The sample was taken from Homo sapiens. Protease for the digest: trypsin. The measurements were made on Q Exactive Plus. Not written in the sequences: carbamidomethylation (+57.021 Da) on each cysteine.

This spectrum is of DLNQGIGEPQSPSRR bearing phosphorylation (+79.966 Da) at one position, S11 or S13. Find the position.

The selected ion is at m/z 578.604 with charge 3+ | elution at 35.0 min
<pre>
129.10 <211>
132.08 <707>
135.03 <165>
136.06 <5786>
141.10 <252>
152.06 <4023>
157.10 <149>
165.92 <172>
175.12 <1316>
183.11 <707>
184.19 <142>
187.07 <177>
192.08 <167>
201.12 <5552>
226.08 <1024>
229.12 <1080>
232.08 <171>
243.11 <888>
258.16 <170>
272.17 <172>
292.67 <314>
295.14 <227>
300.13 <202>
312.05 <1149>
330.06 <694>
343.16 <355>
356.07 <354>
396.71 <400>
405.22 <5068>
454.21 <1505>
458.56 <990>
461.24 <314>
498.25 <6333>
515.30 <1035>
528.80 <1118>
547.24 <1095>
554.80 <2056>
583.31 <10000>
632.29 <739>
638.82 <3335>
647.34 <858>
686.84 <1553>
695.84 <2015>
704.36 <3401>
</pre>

The peptide is DLNQGIGEPQS[Phospho]PSRR, with the modification on S11. A modification at S11 accounts for y4 2+ at 258.16 and y4 at 515.30, whereas one at S13 does not.

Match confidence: very strong
Fragment annotation: 175.12 y1 | 187.07 GE internal | 201.12 a2 | 229.12 b2 | 243.11 NQ internal | 258.16 y4 2+ | 292.67 y5-H3PO4 2+ | 300.13 NQG internal | 343.16 b3 | 405.22 y7-H3PO4 2+ | 454.21 y7 2+ | 498.25 y9-H3PO4 2+ | 515.30 y4 | 547.24 y9 2+ | 554.80 y10-H3PO4 2+ | 583.31 y11-H3PO4 2+ | 632.29 y11 2+ | 647.34 y12-H3PO4 2+ | 704.36 y13-H3PO4 2+